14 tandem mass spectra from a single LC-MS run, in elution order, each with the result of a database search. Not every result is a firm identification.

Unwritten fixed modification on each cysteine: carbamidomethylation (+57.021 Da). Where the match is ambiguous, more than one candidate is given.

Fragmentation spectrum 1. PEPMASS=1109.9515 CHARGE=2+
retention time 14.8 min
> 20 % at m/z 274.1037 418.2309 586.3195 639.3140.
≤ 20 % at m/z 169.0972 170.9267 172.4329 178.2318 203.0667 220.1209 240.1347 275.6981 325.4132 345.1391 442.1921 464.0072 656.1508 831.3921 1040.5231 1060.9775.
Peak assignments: 169.10 int AP, 203.07 b2, 240.13 int AAP, 274.10 b3, 345.14 b4, 418.23 y4, 442.19 b5, 586.32 y6
Interpretation: SDAAPAASDS[+79.9663]KPSS[+79.9663]AEPAPSSK via the M+1 peak, probability 25%; SDAAPAASDS[+79.9663]KPS[+79.9663]SAEPAPSSK via the M+1 peak, probability 25%; SDAAPAASDSKPS[+79.9663]S[+79.9663]AEPAPSSK via the M+1 peak, probability 15%; SDAAPAAS[+79.9663]DSKPS[+79.9663]SAEPAPSSK via the M+1 peak, probability 10%

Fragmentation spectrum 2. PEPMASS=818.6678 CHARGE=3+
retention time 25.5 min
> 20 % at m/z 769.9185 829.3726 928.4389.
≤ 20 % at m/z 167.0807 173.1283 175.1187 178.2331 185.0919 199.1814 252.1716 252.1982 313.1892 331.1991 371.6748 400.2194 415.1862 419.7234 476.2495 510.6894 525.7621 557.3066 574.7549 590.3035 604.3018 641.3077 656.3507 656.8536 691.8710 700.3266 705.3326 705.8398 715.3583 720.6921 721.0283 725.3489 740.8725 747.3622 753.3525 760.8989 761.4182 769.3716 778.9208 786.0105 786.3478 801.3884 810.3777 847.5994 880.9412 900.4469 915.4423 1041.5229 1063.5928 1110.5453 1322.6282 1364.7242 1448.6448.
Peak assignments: 167.08 b2-H2O, 185.09 b2, 313.19 y3-H2O, 331.20 y3, 400.22 y4-H3PO4, 415.19 b7^2+, 574.75 y11-H3PO4^2+, 604.30 b11-H3PO4^2+, 700.33 b6, 786.01 parent-H3PO4^3+, 786.35 parent-H3PO4^3+ M+1, 810.38 y7, 829.37 b7, 900.45 a8, 928.44 b8, 1041.52 b9, 1110.55 b10-H3PO4, 1322.63 b12-H3PO4
Interpretation: SPERTEEVLS[+79.9663]PDGS[+79.9663]PSKS[+79.9663]PSK, probability 90%

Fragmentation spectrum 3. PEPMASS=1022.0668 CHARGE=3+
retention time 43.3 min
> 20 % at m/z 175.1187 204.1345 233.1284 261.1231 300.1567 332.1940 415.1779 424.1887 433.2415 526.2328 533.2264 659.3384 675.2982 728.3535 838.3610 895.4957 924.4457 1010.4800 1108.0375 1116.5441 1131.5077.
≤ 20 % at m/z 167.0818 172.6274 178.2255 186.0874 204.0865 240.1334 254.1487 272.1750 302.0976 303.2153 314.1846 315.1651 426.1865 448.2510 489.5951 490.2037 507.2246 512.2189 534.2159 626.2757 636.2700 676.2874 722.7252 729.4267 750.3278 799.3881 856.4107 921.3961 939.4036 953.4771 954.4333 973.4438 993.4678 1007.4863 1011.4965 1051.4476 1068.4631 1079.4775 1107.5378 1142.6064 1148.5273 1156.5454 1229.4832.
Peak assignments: 204.13 y2, 300.16 b3, 302.10 int GED, 314.18 y3-H2O, 315.17 y3-NH3, 332.19 y3, 415.18 b4, 424.19 int PYY, 433.24 y4, 526.23 y10^2+, 659.34 y6, 675.30 b6, 728.35 y7-H3PO4, 799.39 y8-H3PO4, 838.36 b7, 856.41 y9-H3PO4, 921.40 b8-H2O, 939.40 b8, 953.48 y10-H3PO4, 1010.48 y11-H3PO4, 1051.45 y10, 1068.46 b9
Interpretation: LGEDPYYTEN[+0.9840]GGGQGY[+79.9663]SSGPGAS[+79.9663]PETQGK, probability 55%; LGEDPYYTENGGGQGYS[+79.9663]SGPGAS[+79.9663]PETQGK via the M+1 peak, probability 15%; LGEDPYYTENGGGQGYSS[+79.9663]GPGAS[+79.9663]PETQGK via the M+1 peak, probability 10%; LGEDPYYTENGGGQGY[+79.9663]SSGPGAS[+79.9663]PETQGK via the M+1 peak, probability 5%

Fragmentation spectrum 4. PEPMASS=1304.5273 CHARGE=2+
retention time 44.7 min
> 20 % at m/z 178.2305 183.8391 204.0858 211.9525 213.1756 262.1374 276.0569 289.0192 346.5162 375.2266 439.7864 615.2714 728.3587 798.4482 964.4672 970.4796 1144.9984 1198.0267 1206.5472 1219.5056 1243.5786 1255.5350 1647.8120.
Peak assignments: 262.14 y2, 375.23 y3, 615.27 b7, 728.36 b8, 970.48 b10
Interpretation: GDAAGDKLELS[+79.9663]EDS[+79.9663]PNSEQELDK via the M+1 peak, probability 25%; GDAAGDKLELSEDS[+79.9663]PNS[+79.9663]EQELDK via the M+1 peak, probability 25%; GDAAGDKLELS[+79.9663]EDSPNS[+79.9663]EQELDK via the M+1 peak, probability 10%

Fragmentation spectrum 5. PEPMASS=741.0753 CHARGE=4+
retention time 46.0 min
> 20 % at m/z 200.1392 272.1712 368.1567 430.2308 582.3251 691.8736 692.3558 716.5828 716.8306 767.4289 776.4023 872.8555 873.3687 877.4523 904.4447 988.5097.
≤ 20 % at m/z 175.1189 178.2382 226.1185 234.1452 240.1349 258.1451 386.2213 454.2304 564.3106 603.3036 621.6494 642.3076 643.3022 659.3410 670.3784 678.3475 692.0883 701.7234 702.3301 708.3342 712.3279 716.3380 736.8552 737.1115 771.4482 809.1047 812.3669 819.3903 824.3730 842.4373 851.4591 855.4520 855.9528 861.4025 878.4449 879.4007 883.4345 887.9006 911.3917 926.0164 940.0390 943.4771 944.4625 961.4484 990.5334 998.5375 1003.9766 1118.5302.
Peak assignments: 234.15 y2, 240.13 b2-H2O, 258.15 b2, 564.31 y6-H2O, 582.33 y6, 776.40 y8, 872.86 b15-H3PO4^2+, 877.45 y9, 990.53 y10
Interpretation: KESLS[+79.9663]ESRDLDGS[+79.9663]YDQLTGHPPGPSK via the M+1 peak, probability 20%; KESLSES[+79.9663]RDLDGS[+79.9663]YDQLTGHPPGPSK via the M+1 peak, probability 20%; KES[+79.9663]LSESRDLDGS[+79.9663]YDQLTGHPPGPSK via the M+1 peak, probability 15%; KESLS[+79.9663]ES[+79.9663]RDLDGSYDQLTGHPPGPSK via the M+1 peak, probability 5%

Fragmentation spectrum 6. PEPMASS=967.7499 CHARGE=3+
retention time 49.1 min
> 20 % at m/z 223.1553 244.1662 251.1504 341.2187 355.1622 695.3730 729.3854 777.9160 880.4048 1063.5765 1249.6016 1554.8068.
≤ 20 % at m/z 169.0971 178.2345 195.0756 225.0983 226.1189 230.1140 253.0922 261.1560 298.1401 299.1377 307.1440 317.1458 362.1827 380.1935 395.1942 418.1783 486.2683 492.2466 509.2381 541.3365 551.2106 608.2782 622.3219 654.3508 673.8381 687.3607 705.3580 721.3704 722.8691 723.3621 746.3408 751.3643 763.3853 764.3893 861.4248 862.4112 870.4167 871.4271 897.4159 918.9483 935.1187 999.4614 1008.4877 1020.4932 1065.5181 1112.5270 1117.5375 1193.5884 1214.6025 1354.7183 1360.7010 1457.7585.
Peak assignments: 225.10 b3-H2O, 261.16 y2, 486.27 y4, 608.28 b6, 654.35 y6, 721.37 b7
Interpretation: NGADHLLADAYSGHDGS[+79.9663]PEMQPAPQNK via the M+1 peak, probability 30%; NGADHLLADAY[+79.9663]SGHDGSPEMQPAPQNK via the M+1 peak, probability 20%

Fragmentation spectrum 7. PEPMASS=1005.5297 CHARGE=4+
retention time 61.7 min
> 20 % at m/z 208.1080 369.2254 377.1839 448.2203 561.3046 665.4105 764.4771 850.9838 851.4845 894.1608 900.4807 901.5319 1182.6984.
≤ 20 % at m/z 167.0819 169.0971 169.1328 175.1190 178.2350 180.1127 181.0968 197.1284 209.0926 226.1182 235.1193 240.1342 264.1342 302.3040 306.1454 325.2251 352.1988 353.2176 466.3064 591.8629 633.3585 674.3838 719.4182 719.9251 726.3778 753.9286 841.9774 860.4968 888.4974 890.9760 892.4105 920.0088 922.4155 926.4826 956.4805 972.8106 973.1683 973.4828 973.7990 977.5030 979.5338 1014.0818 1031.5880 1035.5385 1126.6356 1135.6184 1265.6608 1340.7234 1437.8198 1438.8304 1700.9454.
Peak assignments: 169.10 int PA, 169.13 int PV-CO, 175.12 y1, 197.13 int PV, 208.11 b2-H2O, 209.09 b2-NH3, 226.12 b2, 240.13 int PAA, 306.15 b3-NH3, 325.23 int PVK, 352.20 y3-NH3, 353.22 int PAAL, 369.23 y3, 377.18 b4-NH3, 448.22 b5-NH3, 561.30 b6-NH3, 591.86 y11^2+, 665.41 y6, 674.38 b7-NH3, 719.42 y14^2+, 719.93 y14^2+ M+1, 753.93 y15-H3PO4^2+, 764.48 y7, 850.98 y17-H3PO4^2+, 851.48 y17-H3PO4^2+ M+1, 890.98 y17-H2O^2+, 901.53 y8, 926.48 y27^3+, 1182.70 y11, 1340.72 y26^2+, 1437.82 y14, 1438.83 y14 M+1, 1700.95 y17-H3PO4
Interpretation: QPPAALIKPASS[+79.9663]PPSQSASPVKPPS[+79.9663]PGTPALHVPAKPPR via the M+1 peak, probability 45%; QPPAALIKPASSPPSQSAS[+79.9663]PVKPPS[+79.9663]PGTPALHVPAKPPR via the M+1 peak, probability 20%; QPPAALIKPAS[+79.9663]SPPSQSASPVKPPS[+79.9663]PGTPALHVPAKPPR via the M+1 peak, probability 10%; QPPAALIKPASSPPSQS[+79.9663]ASPVKPPS[+79.9663]PGTPALHVPAKPPR via the M+1 peak, probability 5%

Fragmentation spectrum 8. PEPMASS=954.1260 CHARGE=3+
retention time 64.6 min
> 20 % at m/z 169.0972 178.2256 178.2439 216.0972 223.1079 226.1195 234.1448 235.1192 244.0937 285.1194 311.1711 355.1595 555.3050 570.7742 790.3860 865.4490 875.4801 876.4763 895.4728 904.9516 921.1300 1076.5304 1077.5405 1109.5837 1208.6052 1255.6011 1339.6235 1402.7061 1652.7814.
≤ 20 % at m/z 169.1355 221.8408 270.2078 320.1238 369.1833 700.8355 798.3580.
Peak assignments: 216.10 b2, 234.14 y2, 285.12 b3-H3PO4, 555.31 y11^2+, 790.39 b8-H3PO4, 875.48 y9, 876.48 y9 M+1, 1109.58 y11, 1652.78 y17-NH3
Interpretation: SQS[+79.9663]LPHSATVTLSGTSDPHALADSALSK via the M+2 peak, probability 20%; SQSLPHSATVTLS[+79.9663]GTSDPHALADSALSK via the M+2 peak, probability 10%; SQSLPHS[+79.9663]ATVTLSGTSDPHALADSALSK via the M+2 peak, probability 5%; SQSLPHSAT[+79.9663]VTLSGTSDPHALADSALSK via the M+2 peak, probability 5%

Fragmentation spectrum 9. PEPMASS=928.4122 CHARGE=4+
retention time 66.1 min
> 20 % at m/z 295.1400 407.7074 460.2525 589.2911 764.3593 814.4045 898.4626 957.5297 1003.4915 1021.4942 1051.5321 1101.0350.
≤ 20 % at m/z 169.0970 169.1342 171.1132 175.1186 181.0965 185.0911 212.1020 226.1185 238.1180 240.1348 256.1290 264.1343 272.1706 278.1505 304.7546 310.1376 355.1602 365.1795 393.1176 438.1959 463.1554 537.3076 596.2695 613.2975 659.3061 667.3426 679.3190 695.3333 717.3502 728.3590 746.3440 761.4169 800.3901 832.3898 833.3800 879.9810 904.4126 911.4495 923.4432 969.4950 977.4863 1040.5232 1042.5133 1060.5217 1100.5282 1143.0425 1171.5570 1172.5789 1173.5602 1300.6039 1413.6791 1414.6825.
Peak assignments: 171.11 int AV, 175.12 y1, 185.09 int PS, 212.10 int PN, 226.12 int PQ, 240.13 b2-H2O, 310.14 int PPD, 355.16 int PQE, 393.12 int PNT[+79.9663], 407.71 y7^2+, 438.20 int PPDQ, 460.25 y4, 463.16 int T[+79.9663]PPS, 589.29 y5, 596.27 int PPDQSA, 717.35 y6, 764.36 b7-H3PO4, 814.40 y7, 1003.49 y17^2+, 1021.49 b10-H3PO4, 1042.51 y9, 1051.53 y19-H3PO4^2+, 1100.53 y19^2+, 1101.04 y19^2+ M+1, 1171.56 y10, 1300.60 y11, 1413.68 y12, 1414.68 y12 M+1
Interpretation: EKS[+79.9663]PPDQSAVPNT[+79.9663]PPST[+79.9663]PVKLEEDLPQEPTSR, probability 50%; EKS[+79.9663]PPDQSAVPNT[+79.9663]PPS[+79.9663]TPVKLEEDLPQEPTSR, probability 20%; EKSPPDQS[+79.9663]AVPNT[+79.9663]PPST[+79.9663]PVKLEEDLPQEPTSR, probability 10%; EKSPPDQS[+79.9663]AVPNT[+79.9663]PPS[+79.9663]TPVKLEEDLPQEPTSR, probability 5%

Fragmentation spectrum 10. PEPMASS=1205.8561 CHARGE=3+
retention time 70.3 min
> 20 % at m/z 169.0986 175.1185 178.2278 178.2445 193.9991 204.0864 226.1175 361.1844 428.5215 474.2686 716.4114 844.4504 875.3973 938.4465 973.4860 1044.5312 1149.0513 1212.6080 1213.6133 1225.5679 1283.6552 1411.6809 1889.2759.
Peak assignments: 169.10 int PA, 175.12 y1, 361.18 y3, 474.27 y4, 844.45 y7, 973.49 y8, 1044.53 y9, 1212.61 y11, 1213.61 y11 M+1
Interpretation: VDGPDVALKDS[+79.9663]DQVAQSDGEES[+79.9663]PAAEEQLLGER via the M+1 peak, probability 30%; VDGPDVALKDSDQVAQS[+79.9663]DGEES[+79.9663]PAAEEQLLGER via the M+1 peak, probability 25%; VDGPDVALKDS[+79.9663]DQVAQS[+79.9663]DGEESPAAEEQLLGER via the M+1 peak, probability 5%

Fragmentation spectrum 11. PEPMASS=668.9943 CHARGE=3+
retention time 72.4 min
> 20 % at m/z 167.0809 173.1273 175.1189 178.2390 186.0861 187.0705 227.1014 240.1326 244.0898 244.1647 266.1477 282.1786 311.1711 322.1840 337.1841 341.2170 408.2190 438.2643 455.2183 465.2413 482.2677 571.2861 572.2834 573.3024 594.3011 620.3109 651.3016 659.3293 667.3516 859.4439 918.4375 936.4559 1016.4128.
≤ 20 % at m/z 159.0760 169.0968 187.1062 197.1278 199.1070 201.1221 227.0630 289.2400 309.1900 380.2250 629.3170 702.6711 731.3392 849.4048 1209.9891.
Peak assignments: no ion series assigned
Interpretation: none found

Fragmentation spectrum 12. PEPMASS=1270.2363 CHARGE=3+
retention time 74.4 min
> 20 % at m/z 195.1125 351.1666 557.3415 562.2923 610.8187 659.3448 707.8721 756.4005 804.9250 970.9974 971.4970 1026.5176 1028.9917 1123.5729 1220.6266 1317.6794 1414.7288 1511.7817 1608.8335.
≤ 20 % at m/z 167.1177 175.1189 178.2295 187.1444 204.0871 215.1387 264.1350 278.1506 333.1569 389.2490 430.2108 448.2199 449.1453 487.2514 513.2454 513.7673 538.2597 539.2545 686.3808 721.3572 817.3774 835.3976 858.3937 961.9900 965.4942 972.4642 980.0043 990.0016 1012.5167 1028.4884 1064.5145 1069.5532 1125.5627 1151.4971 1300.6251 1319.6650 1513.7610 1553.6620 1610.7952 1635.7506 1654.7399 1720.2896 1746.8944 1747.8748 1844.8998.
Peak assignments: 167.12 int PP-CO, 175.12 y1, 187.14 a2, 195.11 int PP, 215.14 b2, 389.25 y3, 449.15 int PPSS[+79.9663], 487.25 b5, 513.77 y9^2+, 557.34 y5, 562.29 y10^2+, 610.82 y11^2+, 659.34 y12^2+, 686.38 y6, 707.87 y13^2+, 721.36 b7, 756.40 y14^2+, 804.93 y15^2+, 817.38 b8-H2O, 835.40 b8, 980.00 y19-H3PO4^2+, 1026.52 y9, 1028.99 y19^2+, 1123.57 y10, 1220.63 y11, 1317.68 y12, 1414.73 y13, 1511.78 y14, 1608.83 y15
Interpretation: TLGSQSFNTS[+79.9663]DSTMLTPPSS[+79.9663]PPPPPPPNEEPATLR via the M+1 peak, probability 20%; TLGSQSFNTSDSTMLT[+79.9663]PPSS[+79.9663]PPPPPPPNEEPATLR via the M+1 peak, probability 15%; TLGSQSFNTSDS[+79.9663]TMLTPPSS[+79.9663]PPPPPPPNEEPATLR via the M+1 peak, probability 15%; TLGSQSFNT[+79.9663]SDSTMLTPPSS[+79.9663]PPPPPPPNEEPATLR via the M+1 peak, probability 10%

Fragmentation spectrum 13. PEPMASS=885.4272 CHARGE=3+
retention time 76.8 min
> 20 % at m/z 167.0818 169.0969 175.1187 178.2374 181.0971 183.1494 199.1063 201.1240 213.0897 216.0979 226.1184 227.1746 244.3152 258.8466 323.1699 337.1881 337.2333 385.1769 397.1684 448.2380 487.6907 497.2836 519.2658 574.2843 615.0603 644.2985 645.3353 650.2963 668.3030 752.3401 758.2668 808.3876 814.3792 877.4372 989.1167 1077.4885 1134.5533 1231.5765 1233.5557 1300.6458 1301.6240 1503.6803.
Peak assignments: 175.12 y1, 227.17 b2, 323.17 y6^2+, 574.28 y5, 645.34 y6, 808.39 y7, 1134.55 y10, 1300.65 y12-H3PO4
Interpretation: ILLENLGEASSQPS[+79.9663]PTQYAQEAAR via the M+1 peak, probability 85%

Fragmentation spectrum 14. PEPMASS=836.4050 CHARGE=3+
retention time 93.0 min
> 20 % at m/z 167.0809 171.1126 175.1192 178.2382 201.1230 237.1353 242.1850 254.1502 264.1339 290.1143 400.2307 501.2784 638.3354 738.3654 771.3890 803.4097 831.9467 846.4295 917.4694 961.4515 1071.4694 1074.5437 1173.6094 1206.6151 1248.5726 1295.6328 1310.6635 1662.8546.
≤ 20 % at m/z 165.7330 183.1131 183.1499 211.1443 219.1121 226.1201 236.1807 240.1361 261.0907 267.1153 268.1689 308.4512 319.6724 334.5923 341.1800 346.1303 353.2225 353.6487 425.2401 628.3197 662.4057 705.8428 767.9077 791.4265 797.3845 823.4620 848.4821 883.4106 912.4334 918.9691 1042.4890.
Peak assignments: 175.12 y1, 319.67 y5^2+, 400.23 y3, 501.28 y4, 638.34 y5, 803.41 b7, 848.48 y7
Interpretation: KGLEFPMTDLDMLS[+79.9663]PIHTPQR via the M+1 peak, probability 75%; KGLEFPMT[+79.9663]DLDMLSPIHTPQR via the M+1 peak, probability 5%

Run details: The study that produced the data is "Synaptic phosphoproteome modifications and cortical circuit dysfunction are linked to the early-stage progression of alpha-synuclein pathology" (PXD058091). Taxonomy: Mus musculus. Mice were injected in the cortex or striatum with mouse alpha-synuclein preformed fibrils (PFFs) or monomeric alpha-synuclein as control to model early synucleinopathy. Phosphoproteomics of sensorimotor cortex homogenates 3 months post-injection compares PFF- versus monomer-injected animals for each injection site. Conditions of this sample: strain: C57; material: sensorimotor cortex homogenate; treatment: monomeric alpha-synuclein (control); time: 3 months post-injection; extract: phosphopeptide enrichment (PolyMAC). Proteolysis: trypsin. Note that the data were acquired on Orbitrap Fusion Lumos with HCD fragmentation.